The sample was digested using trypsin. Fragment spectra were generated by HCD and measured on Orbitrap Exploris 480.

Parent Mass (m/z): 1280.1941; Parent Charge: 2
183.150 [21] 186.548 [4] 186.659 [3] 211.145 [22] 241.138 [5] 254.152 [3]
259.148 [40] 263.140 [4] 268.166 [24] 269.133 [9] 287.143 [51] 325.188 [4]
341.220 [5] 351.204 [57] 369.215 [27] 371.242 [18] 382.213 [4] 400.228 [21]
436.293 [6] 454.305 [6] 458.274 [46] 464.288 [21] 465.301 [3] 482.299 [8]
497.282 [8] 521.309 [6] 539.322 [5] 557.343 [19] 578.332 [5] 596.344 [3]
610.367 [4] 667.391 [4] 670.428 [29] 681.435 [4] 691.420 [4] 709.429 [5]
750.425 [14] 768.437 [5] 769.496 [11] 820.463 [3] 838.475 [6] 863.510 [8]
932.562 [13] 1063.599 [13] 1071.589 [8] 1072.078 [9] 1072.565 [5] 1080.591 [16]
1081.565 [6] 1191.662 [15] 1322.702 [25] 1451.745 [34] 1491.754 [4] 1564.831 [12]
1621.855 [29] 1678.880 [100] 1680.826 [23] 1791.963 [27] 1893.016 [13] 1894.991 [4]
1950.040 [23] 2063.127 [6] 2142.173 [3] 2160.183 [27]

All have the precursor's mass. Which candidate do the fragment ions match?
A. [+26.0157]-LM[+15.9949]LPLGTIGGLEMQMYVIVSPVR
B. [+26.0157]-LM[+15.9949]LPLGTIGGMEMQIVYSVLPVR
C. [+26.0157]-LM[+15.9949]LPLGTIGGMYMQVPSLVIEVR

[+26.0157]-LM[+15.9949]LPLGTIGGLEMQMYVIVSPVR, option A. Ion matches (b and y): 25 for A, 18 for B and 15 for C.

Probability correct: 85%
Peaks accounted for: y15 (1678.880); b2 (287.143); y4 (458.274); a2 (259.148); y12 (1451.745); y6 (670.428); y14 (1621.855); y20 (2160.183); internal PLGT (369.215); y16 (1791.963); y11 (1322.702); internal PLG (268.166); y18 (1950.040); internal LP (211.145); b3 (400.228); internal LP-CO (183.150); y5 (557.343); y3 (371.242); y20^2 (1080.591); y10 (1191.662); b7-H2O (750.425); y9 (1063.599); y17 (1893.016); y8 (932.562); y13 (1564.831); y7 (769.496); y20-NH3^2 (1072.078); b2-H2O (269.133); b8-H2O (863.510); b4 (497.282); y20-H2O^2 (1071.589); internal PLGTI (482.299); y19 (2063.127); internal IGGL (341.220); internal PLGTIG (539.322); b7 (768.437); internal YV (263.140); b6 (667.391); b5 (610.367); y20-H2O (2142.173)